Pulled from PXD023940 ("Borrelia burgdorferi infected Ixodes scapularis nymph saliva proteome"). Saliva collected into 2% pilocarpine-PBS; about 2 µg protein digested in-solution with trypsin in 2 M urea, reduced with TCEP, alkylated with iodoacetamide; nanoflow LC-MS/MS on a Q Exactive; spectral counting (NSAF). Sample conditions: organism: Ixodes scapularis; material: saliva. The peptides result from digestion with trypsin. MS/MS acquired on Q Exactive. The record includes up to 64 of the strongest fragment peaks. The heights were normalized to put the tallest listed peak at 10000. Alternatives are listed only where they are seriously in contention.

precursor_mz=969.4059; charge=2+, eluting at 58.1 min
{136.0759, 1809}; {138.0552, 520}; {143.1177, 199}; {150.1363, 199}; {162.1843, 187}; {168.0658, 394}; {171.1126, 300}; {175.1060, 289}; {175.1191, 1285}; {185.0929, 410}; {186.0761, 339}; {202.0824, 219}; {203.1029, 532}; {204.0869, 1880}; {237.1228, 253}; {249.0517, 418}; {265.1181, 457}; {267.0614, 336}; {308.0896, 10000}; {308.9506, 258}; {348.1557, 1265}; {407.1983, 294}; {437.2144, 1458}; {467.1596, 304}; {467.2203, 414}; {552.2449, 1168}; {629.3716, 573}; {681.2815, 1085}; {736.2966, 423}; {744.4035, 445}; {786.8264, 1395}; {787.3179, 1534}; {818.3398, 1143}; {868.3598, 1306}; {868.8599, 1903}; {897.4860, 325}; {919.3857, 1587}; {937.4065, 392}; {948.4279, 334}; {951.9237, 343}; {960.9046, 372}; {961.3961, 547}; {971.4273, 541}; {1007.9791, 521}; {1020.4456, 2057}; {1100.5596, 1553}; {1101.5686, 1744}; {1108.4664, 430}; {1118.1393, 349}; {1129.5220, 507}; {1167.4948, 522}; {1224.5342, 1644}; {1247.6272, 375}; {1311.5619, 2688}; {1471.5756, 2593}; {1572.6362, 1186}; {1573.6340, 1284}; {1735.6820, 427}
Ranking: {"TTYTC[Carbamidomethyl]SGFTTHEDFDR": "99%"}
Share of listed intensity explained: 54%
Bonds covered: 13 of 15
Protein: Putative extracellular matrix protein slit (A0A4D5S0L0)
Protein's organism: Ixodes scapularis
Residues the ladder does not order: F14-D15
Peak identities:
136.0759  imm. Y
175.1060  a2+
175.1191  y1+
185.0929  b2-H2O+
203.1029  b2+
237.1228  int. TY-CO
265.1181  int. TY
348.1557  b3-H2O+
437.2144  y3+
467.2203  b4+
552.2449  y4+
681.2815  y5+
736.2966  y12++
786.8264  y13++
818.3398  y6+
868.3598  y14++
868.8599  y14++ isotope
919.3857  y7+
960.9046  p-NH3++
1020.4456  y8+
1167.4948  y9+
1224.5342  y10+
1311.5619  y11+
1471.5756  y12+
1572.6362  y13+
1573.6340  y13+ isotope
1735.6820  y14+